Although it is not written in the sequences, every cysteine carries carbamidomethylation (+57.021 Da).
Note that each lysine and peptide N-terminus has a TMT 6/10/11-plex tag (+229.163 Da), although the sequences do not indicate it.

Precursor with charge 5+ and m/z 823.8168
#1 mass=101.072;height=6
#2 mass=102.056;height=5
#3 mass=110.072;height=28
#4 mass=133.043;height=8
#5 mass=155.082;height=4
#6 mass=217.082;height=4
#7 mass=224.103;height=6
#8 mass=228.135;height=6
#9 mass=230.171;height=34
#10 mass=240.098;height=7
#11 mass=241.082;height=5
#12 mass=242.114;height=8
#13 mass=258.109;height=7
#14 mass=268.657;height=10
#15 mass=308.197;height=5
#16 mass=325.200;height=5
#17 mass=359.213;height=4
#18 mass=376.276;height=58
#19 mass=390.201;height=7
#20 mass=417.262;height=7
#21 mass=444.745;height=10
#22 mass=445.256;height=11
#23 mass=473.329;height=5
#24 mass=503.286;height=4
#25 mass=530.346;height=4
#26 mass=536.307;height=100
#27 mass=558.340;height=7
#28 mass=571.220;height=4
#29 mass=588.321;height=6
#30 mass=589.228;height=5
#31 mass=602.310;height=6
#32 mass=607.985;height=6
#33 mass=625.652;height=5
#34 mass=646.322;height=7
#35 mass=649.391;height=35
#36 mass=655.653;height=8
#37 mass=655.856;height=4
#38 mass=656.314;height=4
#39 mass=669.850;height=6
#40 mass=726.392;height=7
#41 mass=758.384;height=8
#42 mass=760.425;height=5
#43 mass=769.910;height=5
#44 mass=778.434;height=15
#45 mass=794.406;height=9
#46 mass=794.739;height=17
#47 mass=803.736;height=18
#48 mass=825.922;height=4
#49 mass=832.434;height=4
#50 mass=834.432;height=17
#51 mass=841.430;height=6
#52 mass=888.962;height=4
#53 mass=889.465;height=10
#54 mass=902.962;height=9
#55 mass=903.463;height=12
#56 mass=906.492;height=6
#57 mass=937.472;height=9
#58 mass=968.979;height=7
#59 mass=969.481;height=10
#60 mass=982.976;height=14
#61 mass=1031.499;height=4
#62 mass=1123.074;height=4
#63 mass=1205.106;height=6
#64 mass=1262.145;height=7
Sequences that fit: {"ESEKENYLSEHCPPLHIPGSMSEVQELCK": "confident"}
Elemental formula: C169[13C]12H287N42[15N]3O57S3
Precursor error: +1.4 ppm
Explained intensity: 80%
Bonds covered: 17 of 28
Protein match: Troponin I, fast skeletal muscle (Tnni2, P13412)
Location: 38-66
Organism: Mus musculus
Stretches of unproven order: S2-N6, P14-H16, P18-E23
Interpreted peaks:
Q immonium	101.072
E immonium	102.056
H immonium	110.072
C(cam) immonium	133.043
internal-PG	155.082
internal-SE	217.082
internal-PGS-18	224.103
internal-VQ	228.135
whole tag	230.171
internal-QE-18	240.098
internal-PGS	242.114
internal-QE	258.109
y2^2+	268.657
internal-PPL	308.197
y3^2+	325.200
b1	359.213
y1	376.276
y5-18^2+	444.745
internal-PPLH	445.256
y6^2+	503.286
y2	536.307
internal-PPLHI	558.340
b6^2+	588.321
internal-PGSMSE	589.228
b11^3+	602.310
y3	649.391
b12^3+	655.653
b7^2+	669.850
b8^2+	726.392
y4-18	760.425
b9^2+	769.910
y4	778.434
b16^3+	803.736
b10-17^2+	825.922
b10^2+	834.432
b17^3+	841.430
y5-17	889.465
b11^2+	902.962
b11^2+ 13C	903.463
y5	906.492
b12^2+	982.976
b13^2+	1031.499
b16^2+	1205.106

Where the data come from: The sample was obtained from Mus musculus. Recorded for this sample: strain: C57BL/6 background; material: tibialis anterior muscle; health: mixed: healthy and Duchenne muscular dystrophy models; time: 80 weeks of age; multiplexed genotypes: wild type, mdx, mdx52 (3 mice each); fraction: IEF fraction 57. Cleavage enzyme: trypsin. Acquired on Q Exactive with HCD.